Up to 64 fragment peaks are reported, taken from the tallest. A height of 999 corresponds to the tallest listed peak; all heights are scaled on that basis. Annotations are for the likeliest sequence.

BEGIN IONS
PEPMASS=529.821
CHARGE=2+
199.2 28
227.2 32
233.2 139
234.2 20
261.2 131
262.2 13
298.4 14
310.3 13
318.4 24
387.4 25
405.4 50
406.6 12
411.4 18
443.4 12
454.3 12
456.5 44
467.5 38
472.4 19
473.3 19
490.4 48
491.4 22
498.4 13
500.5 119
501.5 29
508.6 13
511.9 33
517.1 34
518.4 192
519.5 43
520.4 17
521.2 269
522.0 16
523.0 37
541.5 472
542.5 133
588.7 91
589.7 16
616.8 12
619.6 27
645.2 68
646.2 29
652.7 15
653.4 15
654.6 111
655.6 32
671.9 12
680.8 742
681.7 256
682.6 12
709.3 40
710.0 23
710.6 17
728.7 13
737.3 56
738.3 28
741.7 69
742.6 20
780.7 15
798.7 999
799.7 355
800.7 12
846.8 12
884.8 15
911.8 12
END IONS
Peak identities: {"y5": 541.5, "y6 +L": 654.6, "y7 +S": 741.7, "y8 +G": 798.7, "y9²⁺ +L": 456.5, "b2 +FL": 261.2, "b3 +G": 318.4, "b4 +S": 405.4, "b5 +L": 518.4, "b4-H2O": 387.4, "b5-H2O": 500.5, "a2": 233.2, "a5": 490.4, "precursor-H2O²⁺": 521.2, "b5-H2O isotope": 501.5, "b5 isotope": 519.5, "y5 isotope": 542.5, "y6 isotope": 655.6, "y7 isotope": 742.6, "y8 isotope": 799.7}
Interpretation: FLGSLPLGVR (confidence 0.99)
Molecular formula: C50H83N13O12
Share of listed intensity explained: 63%
Bonds covered: 5 of 9
Precursor neutral mass: 1057.627 Da
Order not shown by the fragments: P6-R10

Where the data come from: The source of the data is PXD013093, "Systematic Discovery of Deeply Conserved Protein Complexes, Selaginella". The biological source of the sample is Selaginella moellendorffii. The sample: run type: fraction series; material: green tissue; extract: native protein extract, size exclusion chromatography; fraction: SEC fraction 23. Digestion: trypsin. Tandem mass spectra were obtained on Orbitrap Fusion Lumos. Fragments were measured at unit resolution, so match them within 0.5 m/z.